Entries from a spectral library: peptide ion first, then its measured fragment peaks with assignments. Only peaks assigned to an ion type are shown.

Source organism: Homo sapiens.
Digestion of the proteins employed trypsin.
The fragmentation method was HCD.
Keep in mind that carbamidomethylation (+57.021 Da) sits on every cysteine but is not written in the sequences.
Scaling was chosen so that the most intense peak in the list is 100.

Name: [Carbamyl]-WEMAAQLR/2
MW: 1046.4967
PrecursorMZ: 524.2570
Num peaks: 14
158.093 6 y1-NH3
159.092 55 Imm-W
175.119 30 y1
202.098 29 a1
230.093 34 b1
271.141 7 internal AAQ
288.203 8 y2
359.135 26 b2
416.262 10 y3
487.299 37 y4
558.336 60 y5
689.377 100 y6
800.409 13 y7-H2O
818.419 85 y7
Estimated probability: 99%